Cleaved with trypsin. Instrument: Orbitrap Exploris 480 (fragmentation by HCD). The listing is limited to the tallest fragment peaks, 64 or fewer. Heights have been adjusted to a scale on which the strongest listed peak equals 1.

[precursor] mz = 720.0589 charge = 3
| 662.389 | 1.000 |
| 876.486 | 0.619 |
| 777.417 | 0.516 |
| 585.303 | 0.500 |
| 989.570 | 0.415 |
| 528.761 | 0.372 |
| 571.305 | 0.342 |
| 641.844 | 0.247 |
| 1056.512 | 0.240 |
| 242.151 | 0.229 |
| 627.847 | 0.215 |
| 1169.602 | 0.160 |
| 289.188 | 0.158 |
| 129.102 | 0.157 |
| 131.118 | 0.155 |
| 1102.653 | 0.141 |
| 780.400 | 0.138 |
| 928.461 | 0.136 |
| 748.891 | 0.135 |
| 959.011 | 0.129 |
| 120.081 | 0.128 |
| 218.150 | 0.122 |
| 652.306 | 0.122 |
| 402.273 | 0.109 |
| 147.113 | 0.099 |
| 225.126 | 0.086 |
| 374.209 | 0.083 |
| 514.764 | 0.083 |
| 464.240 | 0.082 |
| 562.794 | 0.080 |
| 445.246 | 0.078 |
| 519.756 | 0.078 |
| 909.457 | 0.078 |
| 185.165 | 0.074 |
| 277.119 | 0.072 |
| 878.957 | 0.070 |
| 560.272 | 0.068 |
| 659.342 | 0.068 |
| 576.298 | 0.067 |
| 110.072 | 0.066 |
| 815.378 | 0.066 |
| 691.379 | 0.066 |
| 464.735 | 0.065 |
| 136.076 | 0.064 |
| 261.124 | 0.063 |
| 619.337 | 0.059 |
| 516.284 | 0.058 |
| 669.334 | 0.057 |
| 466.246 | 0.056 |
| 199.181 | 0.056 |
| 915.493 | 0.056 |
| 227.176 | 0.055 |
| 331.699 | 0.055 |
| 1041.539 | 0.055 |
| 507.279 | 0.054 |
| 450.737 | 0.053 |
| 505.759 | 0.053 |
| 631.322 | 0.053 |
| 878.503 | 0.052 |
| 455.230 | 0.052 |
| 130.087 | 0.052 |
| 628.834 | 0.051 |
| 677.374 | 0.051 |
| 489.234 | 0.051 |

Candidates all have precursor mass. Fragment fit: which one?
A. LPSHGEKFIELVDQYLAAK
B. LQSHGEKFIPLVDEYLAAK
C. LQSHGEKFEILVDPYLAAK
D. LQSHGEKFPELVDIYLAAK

Which one? C, LQSHGEKFEILVDPYLAAK. How many b and y ions does each candidate match? 5 for A, 12 for B, 25 for C and 12 for D.

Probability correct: 99%
Marked peaks:
110.072 imm(H)
120.081 imm(F)
129.102 y1-H2O
130.087 y1-NH3
136.076 imm(Y)
147.113 y1
199.181 internal IL-CO
218.150 y2
225.126 b2-NH3
227.176 internal IL
242.151 b2
261.124 internal PY
277.119 internal FE
289.188 y3
331.699 y6²⁺
374.209 internal PYL
402.273 y4
445.246 internal PYLA
455.230 b8-H2O²⁺
464.240 b8²⁺
466.246 b4
489.234 internal DPYL
516.284 internal PYLAA
519.756 b9-H2O²⁺
528.761 b9²⁺
576.298 b10-H2O²⁺
585.303 b10²⁺
641.844 b11²⁺
652.306 b6
662.389 y6
691.379 b12²⁺
748.891 b13²⁺
777.417 y7
780.400 b7
876.486 y8
878.957 b15²⁺
909.457 b8-H2O
915.493 y16²⁺
959.011 y17²⁺
989.570 y9
1056.512 b9
1102.653 y10
1169.602 b10